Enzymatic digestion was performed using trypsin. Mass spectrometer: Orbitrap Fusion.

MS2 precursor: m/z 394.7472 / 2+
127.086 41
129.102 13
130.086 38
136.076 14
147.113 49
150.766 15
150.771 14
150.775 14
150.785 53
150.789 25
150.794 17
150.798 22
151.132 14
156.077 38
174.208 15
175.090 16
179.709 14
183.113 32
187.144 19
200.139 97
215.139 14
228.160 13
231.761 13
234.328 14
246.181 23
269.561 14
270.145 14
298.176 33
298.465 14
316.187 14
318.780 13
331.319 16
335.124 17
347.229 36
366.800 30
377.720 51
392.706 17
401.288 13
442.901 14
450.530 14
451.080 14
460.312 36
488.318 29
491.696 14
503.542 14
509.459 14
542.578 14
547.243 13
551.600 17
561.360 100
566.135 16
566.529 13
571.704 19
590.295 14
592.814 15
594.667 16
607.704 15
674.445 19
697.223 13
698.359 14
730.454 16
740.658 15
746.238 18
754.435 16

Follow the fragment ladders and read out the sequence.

Given a precursor m/z of 394.7472 and a charge of 2+, the neutral mass equals 787.480 Da.

y series, C-terminal end first, starting from the mass of water plus a proton (19.018):
y1 147.113: +128.095 = K
y2 246.181: +99.068 = V
y3 347.229: +101.048 = T
y4 460.312: +113.083 = L/I
y5 561.360: +101.048 = T
y6 674.445: +113.085 = L/I
Delta (MH+ - last y): 114.04 = N

Record: peptide NLTLTVK, matched; mass 787.480 Da, calculated. The ladders do not distinguish L from I.

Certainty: 0.99
Fragment assignments:
- 561.360: y5
- 200.139: a2
- 147.113: y1
- 130.086: y1-NH3
- 460.312: y4
- 347.229: y3
- 298.176: internal TLT-H2O
- 246.181: y2
- 674.445: y6
- 316.187: internal TLT
- 129.102: y1-H2O